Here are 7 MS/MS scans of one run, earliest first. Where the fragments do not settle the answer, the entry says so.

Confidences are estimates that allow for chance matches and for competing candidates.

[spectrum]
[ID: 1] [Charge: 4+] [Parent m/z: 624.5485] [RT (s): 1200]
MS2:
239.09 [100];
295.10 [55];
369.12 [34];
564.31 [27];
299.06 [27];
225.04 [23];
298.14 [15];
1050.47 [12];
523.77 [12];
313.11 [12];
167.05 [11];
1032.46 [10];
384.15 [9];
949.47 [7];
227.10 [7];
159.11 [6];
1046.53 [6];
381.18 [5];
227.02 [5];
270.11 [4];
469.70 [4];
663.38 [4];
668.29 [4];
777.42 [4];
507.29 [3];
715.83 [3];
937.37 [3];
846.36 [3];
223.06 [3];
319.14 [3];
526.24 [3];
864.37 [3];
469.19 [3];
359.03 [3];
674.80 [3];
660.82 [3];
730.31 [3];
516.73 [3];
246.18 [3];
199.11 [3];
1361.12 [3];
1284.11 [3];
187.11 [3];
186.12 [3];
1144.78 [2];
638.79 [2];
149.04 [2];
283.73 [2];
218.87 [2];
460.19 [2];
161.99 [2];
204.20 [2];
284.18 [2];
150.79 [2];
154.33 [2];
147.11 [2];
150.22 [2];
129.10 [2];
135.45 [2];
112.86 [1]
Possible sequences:
#1 SVEMHHESIPEATPGDNVGFNVK via the M+1 peak [high]
Peaks accounted for: 147.11 = y1, 246.18 = y2, 507.29 = y4, 564.31 = y5, 663.38 = y6, 777.42 = y7, 949.47 = y9, 1046.53 = y10, 523.77 = y10++, 187.11 = b2, 469.19 = b8++, 1050.47 = b9, 638.79 = b11++, 129.10 = y1-H2O, 298.14 = b3-H2O, 460.19 = b8-H2O++, 1032.46 = b9-H2O, 516.73 = b9-H2O++, 159.11 = a2, 270.11 = int. PGD, 319.14 = int. GFN, 384.15 = int. PGDN, 469.70 = b8++ isotope

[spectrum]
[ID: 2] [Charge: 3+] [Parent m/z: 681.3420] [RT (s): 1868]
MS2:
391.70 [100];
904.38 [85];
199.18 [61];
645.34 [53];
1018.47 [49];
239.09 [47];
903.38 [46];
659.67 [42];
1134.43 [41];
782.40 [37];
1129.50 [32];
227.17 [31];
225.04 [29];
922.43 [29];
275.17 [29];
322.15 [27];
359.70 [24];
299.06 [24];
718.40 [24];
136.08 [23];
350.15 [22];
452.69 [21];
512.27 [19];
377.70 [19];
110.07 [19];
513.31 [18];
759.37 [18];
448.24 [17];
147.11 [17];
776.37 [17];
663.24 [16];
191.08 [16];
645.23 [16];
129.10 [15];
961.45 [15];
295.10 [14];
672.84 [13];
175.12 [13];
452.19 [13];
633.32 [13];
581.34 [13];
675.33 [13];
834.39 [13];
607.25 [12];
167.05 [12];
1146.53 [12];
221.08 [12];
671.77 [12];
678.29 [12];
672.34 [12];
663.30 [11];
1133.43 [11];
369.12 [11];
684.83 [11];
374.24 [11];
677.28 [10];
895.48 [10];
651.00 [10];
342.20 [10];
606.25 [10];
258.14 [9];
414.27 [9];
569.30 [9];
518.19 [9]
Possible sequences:
#1 M(ox)REIVHIQGGQCGNQVGAK via the M+1 peak [high]
Peaks accounted for: 147.11 = y1, 275.17 = y3, 374.24 = y4, 776.37 = y8, 961.45 = y10, 1018.47 = y11, 1146.53 = y12, 645.34 = b5, 782.40 = b6, 391.70 = b6++, 895.48 = b7, 448.24 = b7++, 512.27 = b8++, 569.30 = b10++, 633.32 = b11++, 684.83 = b12++, 834.39 = b15++, 129.10 = y1-H2O, 258.14 = y3-NH3, 1129.50 = y12-NH3, 581.34 = b5-CH4SO, 718.40 = b6-CH4SO, 659.67 = precursor-CH4SO+++, 675.33 = precursor-NH3+++, 342.20 = int. EIV, 110.07 = imm(H)

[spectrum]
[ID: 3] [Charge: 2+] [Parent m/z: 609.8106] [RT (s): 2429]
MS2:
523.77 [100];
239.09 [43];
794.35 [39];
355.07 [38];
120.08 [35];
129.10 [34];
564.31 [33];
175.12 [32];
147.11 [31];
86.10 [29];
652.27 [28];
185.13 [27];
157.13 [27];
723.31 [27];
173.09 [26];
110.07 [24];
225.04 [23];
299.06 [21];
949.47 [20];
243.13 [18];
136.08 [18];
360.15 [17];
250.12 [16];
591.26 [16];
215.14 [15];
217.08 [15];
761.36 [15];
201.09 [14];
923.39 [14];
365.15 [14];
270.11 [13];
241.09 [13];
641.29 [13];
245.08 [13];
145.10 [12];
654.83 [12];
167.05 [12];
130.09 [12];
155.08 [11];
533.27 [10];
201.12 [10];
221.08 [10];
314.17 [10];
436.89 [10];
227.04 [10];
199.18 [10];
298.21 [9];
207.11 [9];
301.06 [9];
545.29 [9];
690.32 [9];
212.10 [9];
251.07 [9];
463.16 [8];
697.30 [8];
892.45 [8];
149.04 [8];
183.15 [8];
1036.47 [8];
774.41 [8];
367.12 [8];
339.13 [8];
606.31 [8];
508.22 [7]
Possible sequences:
#1 ATPGDNVGFNVK [fairly high]
Peaks accounted for: 147.11 = y1, 564.31 = y5, 892.45 = y8, 949.47 = y9, 523.77 = y10++, 173.09 = b2, 129.10 = y1-H2O, 130.09 = y1-NH3, 155.08 = b2-H2O, 145.10 = a2, 270.11 = int. PGD, 120.08 = imm(F)

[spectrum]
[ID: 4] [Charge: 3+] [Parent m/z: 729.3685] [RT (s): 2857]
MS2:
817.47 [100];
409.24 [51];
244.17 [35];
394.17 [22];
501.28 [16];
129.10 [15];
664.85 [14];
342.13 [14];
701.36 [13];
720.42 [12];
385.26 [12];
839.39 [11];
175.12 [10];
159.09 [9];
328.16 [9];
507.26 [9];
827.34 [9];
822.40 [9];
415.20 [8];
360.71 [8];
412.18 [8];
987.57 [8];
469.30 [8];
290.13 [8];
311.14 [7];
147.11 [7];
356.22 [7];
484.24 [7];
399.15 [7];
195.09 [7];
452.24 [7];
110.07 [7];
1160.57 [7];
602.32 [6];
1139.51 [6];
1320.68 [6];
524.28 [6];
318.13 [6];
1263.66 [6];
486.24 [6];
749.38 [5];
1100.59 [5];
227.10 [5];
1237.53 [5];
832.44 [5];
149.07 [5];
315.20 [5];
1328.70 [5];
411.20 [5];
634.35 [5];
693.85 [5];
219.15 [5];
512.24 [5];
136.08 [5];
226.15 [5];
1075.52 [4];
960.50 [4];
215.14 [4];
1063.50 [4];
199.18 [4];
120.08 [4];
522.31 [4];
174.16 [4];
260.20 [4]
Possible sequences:
#1 QAQTIAEDPEDGLPPTHPIR via the M+1 peak [fairly high]
Peaks accounted for: 175.12 = y1, 385.26 = y3, 522.31 = y4, 720.42 = y6, 360.71 = y6++, 817.47 = y7, 409.24 = y7++, 987.57 = y9, 1328.70 = y12, 664.85 = y12++, 822.40 = y15++, 328.16 = b3, 311.14 = b3-NH3, 411.20 = b4-H2O, 412.18 = b4-NH3, 524.28 = b5-H2O, 839.39 = b8-H2O, 1237.53 = b12-H2O, 215.14 = int. TI, 227.10 = int. PE, 342.13 = int. EDP, 399.15 = int. PEDG, 512.24 = int. PEDGL, 110.07 = imm(H)

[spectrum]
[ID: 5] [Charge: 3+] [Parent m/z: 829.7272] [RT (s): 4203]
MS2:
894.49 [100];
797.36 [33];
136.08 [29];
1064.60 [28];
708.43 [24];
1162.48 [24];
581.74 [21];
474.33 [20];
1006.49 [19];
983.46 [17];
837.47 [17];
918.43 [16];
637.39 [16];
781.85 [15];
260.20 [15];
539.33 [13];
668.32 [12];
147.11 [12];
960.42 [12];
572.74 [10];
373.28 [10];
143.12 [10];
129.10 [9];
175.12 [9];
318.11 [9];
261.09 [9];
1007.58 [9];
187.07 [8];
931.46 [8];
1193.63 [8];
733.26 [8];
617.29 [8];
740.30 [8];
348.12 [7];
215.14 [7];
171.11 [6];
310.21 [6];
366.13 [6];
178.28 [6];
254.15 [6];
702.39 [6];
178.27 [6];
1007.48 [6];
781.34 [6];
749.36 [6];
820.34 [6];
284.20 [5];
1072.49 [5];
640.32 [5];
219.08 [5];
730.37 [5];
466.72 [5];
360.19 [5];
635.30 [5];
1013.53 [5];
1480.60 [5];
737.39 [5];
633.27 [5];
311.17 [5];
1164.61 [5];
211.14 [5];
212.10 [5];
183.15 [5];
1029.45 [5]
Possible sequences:
#1 M(ox)VHNGIEYSDMEGIGEAYTILK via the M+1 peak [fairly high]
#2 MVH(ox)NGIEYSDMEGIGEAYTILK via the M+1 peak [very low]
Too few site-determining ions to place the modification firmly.
Peaks accounted for for the leading candidate: 147.11 = y1, 260.20 = y2, 373.28 = y3, 474.33 = y4, 637.39 = y5, 708.43 = y6, 837.47 = y7, 894.49 = y8, 1007.58 = y9, 1064.60 = y10, 1193.63 = y11, 668.32 = b6, 797.36 = b7, 960.42 = b8, 1162.48 = b10, 581.74 = b10++, 740.30 = b13++, 129.10 = y1-H2O, 983.46 = b9-CH4SO, 1029.45 = b9-H2O, 572.74 = b10-H2O++, 640.32 = a6, 143.12 = int. GI-CO, 171.11 = int. GI, 187.07 = int. EG, 215.14 = int. TI, 261.09 = int. ME, 318.11 = int. MEG, 348.12 = int. YSD-H2O, 366.13 = int. YSD, 136.08 = imm(Y)

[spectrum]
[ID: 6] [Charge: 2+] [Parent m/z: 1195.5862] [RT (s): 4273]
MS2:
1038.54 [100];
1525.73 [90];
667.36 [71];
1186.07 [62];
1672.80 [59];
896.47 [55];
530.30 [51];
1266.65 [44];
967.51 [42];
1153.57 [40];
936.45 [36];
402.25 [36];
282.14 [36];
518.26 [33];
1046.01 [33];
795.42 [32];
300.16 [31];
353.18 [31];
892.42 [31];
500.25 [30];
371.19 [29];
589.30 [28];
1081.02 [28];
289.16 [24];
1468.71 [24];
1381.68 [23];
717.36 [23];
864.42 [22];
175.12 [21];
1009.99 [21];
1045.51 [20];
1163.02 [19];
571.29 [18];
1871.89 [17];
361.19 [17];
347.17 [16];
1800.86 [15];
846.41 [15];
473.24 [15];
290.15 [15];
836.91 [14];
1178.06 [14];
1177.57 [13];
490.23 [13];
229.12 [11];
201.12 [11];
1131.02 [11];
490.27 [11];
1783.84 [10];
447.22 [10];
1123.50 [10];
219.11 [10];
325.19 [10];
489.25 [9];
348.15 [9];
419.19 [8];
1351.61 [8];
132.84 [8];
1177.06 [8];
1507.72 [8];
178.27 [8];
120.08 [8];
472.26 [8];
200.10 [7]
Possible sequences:
#1 EVAAFAQFGSDLDAATQHQLNR via the M+1 peak [high]
Peaks accounted for: 175.12 = y1, 289.16 = y2, 402.25 = y3, 530.30 = y4, 667.36 = y5, 795.42 = y6, 896.47 = y7, 967.51 = y8, 1038.54 = y9, 1153.57 = y10, 1266.65 = y11, 1381.68 = y12, 1468.71 = y13, 1525.73 = y14, 1672.80 = y15, 836.91 = y15++, 1800.86 = y16, 1871.89 = y17, 936.45 = y17++, 1009.99 = y18++, 1045.51 = y19++, 1081.02 = y20++, 229.12 = b2, 300.16 = b3, 371.19 = b4, 518.26 = b5, 589.30 = b6, 717.36 = b7, 864.42 = b8, 1123.50 = b11, 1351.61 = b13, 1507.72 = y14-H2O, 1783.84 = y16-NH3, 892.42 = y16-NH3++, 282.14 = b3-H2O, 353.18 = b4-H2O, 500.25 = b5-H2O, 571.29 = b6-H2O, 846.41 = b8-H2O, 201.12 = a2, 490.27 = a5, 1186.07 = precursor-H2O++, 200.10 = int. AQ, 219.11 = int. AF, 290.15 = int. AAF, 347.17 = int. FAQ, 361.19 = int. AAFA, 120.08 = imm(F), 1046.01 = y19++ isotope

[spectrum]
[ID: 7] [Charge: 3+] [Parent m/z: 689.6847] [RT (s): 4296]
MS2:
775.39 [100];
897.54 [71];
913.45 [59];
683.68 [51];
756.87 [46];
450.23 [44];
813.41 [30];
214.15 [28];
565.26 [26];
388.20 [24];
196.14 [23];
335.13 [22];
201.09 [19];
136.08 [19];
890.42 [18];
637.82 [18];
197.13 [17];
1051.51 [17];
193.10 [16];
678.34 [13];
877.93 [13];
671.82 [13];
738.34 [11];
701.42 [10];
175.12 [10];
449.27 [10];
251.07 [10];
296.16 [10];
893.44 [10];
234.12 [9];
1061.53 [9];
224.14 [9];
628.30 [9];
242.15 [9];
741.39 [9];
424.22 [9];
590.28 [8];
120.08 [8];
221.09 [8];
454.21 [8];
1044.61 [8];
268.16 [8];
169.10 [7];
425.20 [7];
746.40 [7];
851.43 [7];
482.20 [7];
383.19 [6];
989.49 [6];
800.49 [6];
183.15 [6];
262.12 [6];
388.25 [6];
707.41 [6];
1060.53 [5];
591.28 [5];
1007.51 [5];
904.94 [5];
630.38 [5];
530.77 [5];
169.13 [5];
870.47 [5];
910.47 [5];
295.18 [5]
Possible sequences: unidentified

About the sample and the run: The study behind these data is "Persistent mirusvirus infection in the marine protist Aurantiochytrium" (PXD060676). Recorded for this sample: organism: Aurantiochytrium limacinum; strain: ATCC MYA-1381. Proteolysis: trypsin. Instrument: Orbitrap Fusion Lumos, HCD.